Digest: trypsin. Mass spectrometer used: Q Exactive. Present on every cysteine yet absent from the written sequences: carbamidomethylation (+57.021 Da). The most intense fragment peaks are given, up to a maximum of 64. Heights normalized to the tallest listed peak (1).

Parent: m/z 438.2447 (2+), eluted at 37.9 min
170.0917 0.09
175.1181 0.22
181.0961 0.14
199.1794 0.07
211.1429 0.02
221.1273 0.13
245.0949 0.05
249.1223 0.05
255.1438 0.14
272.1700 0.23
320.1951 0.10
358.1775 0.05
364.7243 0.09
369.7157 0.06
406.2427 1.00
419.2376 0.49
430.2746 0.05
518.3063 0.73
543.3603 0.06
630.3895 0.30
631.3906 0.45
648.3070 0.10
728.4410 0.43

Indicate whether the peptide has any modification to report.
Yes, the peptide carries oxidation on M1.

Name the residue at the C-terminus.
Arginine, R.

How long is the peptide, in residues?
7 residues in total.

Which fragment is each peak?
406.24 is parent-CH4SO++; 518.31 is y4; 419.24 is y3; 631.39 is y5; 728.44 is y6; 272.17 is y2; 175.12 is y1; 181.10 is b2-CH4SO; 255.14 is y2-NH3; 364.72 is y6++; 245.09 is b2; 358.18 is b3; 211.14 is internal PL

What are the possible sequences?
M(+15.99)PLVFPR
Confidence: 99%
Lower-ranked matches: none found

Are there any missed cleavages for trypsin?
The peptide contains none.

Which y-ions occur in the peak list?
y1, y2, y3, y4, y5 and y6.